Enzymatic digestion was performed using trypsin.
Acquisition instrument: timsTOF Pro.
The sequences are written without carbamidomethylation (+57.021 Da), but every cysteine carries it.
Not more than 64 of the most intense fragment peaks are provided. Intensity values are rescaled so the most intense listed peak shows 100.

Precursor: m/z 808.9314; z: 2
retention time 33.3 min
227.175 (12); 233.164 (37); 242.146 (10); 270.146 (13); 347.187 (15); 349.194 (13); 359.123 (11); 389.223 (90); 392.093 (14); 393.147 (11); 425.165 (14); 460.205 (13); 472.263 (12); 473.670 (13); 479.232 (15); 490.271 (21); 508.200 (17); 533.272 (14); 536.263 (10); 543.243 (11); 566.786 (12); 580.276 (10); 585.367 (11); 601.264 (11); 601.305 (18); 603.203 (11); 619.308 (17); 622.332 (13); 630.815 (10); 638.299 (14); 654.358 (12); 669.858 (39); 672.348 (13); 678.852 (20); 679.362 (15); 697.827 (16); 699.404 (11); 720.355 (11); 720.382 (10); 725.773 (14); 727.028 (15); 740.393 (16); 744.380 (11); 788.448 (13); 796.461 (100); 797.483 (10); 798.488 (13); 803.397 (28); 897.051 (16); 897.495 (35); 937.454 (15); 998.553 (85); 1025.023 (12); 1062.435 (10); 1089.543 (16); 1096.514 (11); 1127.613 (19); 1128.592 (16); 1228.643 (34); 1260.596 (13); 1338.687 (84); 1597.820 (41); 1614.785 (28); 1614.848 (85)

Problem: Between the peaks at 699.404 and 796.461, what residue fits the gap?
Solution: The distance between the peaks is 97.057, which fits the residue mass of proline (P), 97.053.

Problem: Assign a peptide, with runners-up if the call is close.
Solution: FIQTETTPNPEVLK (firm, 99%)

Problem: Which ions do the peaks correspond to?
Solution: {"585.367": "y5", "699.404": "y6", "796.461": "y7", "897.495": "y8", "998.553": "y9", "1127.613": "y10", "1228.643": "y11", "678.852": "y12 2+", "389.223": "b3", "490.271": "b4", "619.308": "b5", "720.355": "b6", "1338.687": "y12-H2O", "669.858": "y12-H2O 2+", "472.263": "b4-H2O", "601.305": "b5-H2O", "803.397": "b7-H2O", "233.164": "a2", "460.205": "QTET internal"}